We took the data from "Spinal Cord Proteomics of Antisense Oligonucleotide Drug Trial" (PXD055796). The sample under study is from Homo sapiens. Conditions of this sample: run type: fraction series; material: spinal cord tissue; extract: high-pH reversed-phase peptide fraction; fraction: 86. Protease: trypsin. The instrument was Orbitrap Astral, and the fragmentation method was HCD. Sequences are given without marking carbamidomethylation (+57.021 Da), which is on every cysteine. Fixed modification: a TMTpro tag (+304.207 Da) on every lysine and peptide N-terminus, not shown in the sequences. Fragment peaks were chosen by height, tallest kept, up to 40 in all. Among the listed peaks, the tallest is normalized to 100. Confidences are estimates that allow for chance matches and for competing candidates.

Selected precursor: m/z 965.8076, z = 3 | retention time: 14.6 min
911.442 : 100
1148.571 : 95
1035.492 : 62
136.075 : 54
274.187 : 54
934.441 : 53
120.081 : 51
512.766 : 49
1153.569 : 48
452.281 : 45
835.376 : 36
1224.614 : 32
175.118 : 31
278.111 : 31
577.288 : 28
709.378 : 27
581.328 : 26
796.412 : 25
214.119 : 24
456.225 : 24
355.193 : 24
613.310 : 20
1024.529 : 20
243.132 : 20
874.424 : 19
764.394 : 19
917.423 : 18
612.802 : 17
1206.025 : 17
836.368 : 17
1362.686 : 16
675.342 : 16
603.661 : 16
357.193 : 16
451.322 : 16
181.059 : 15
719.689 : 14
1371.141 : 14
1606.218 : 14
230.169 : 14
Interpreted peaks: 120.081 [immonium F], 136.075 [immonium Y], 175.118 [y1], 214.119 [internal NV], 243.132 [internal LE], 274.187 [y2], 278.111 [internal YN], 452.281 [b1], 581.328 [b2], 675.342 [y6], 709.378 [b3], 796.412 [b4], 835.376 [y7], 911.442 [b5], 917.423 [y8-NH3], 934.441 [y8], 1024.529 [b6], 1035.492 [y9], 1148.571 [y10], 1153.569 [b7], 1224.614 [b8]
ID: FEQSDLEAFYNVITVCGTNEVR (very high)
Modified residues: only the fixed ones
Molecular formula: C121[13C]7H196N30[15N]2O42S
Calculated mass: 2894.4081 Da
Precursor error: -2.5 ppm
Share of listed intensity explained: 70%
Backbone bonds with an ion: 15 of 21
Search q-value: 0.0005
Protein: Uncharacterized protein C3orf38 (C3orf38, Q5JPI3)
Residues: 293-314
Organism: Homo sapiens
Order taken from the database: F9-V12, G17-E20